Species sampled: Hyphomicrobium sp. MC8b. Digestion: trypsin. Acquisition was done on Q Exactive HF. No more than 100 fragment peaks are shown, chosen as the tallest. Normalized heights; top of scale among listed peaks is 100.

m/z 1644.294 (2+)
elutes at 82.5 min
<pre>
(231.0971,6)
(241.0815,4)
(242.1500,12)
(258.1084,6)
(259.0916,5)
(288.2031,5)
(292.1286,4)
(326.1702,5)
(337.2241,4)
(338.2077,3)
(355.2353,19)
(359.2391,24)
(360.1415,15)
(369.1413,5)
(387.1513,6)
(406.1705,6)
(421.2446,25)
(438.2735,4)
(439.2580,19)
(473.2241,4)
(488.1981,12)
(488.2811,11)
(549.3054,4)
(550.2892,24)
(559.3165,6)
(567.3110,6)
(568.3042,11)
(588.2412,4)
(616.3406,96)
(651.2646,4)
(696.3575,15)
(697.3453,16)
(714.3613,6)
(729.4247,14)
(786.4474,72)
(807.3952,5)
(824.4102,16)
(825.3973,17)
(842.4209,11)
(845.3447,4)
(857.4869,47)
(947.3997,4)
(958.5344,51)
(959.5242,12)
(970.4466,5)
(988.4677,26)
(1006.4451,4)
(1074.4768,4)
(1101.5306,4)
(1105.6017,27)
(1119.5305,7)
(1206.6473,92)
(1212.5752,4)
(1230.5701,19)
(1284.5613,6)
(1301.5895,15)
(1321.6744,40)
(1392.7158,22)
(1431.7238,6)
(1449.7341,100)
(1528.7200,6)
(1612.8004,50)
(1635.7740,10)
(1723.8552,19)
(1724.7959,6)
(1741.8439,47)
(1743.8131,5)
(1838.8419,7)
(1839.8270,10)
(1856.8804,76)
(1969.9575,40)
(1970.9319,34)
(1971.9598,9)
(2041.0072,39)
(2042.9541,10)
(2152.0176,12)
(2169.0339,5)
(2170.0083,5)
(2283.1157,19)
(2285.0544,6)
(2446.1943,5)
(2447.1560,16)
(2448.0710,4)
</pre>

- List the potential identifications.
  1. QLLTEEQYNQAIDEYGADTFTAGIGAEAIR, 99%

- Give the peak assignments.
  y15 (1449.7341); y6 (616.3406); y12 (1206.6473); y18 (1856.8804); y8 (786.4474); y10 (958.5344); y16 (1612.8004); y9 (857.4869); y17 (1741.8439); y19 (1969.9575); y13 (1321.6744); y20 (2041.0072); y11 (1105.6017); b8-17 (988.4677); y3 (359.2391); y14 (1392.7158); b4-17 (439.2580); b10-17 (1230.5701); b3 (355.2353); y22 (2283.1157); b7-17 (825.3973); b7-18 (824.4102); b6-17 (697.3453); b11-17 (1301.5895); int(TEE) (360.1415); b6-18 (696.3575); y7 (729.4247); b2 (242.1500); int(TEEQ) (488.1981); y21-17 (2152.0176); b5-17 (568.3042); b7 (842.4209); y4 (488.2811); precursor-17^2 (1635.7740); y18-17 (1839.8270); b9 (1119.5305); b15 (1838.8419); b12 (1431.7238); y5 (559.3165); int(QYN) (406.1705); int(EQ) (258.1084); y17-17 (1724.7959); b5-18 (567.3110); int(TE) (231.0971); int(EEQ) (387.1513); b13-18 (1528.7200); b6 (714.3613); int(EE) (259.0916); y2 (288.2031); y21 (2169.0339); int(EEQ-18) (369.1413); b3-18 (337.2241); int(LTEE) (473.2241); int(QY) (292.1286); int(EE-18) (241.0815); b9-18 (1101.5306); b4-18 (438.2735); b3-17 (338.2077)

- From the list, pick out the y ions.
  y2, y3, y4, y5, y6, y7, y8, y9, y10, y11, y12, y13, y14, y15, y16, y17, y18, y19, y20, y21 and y22.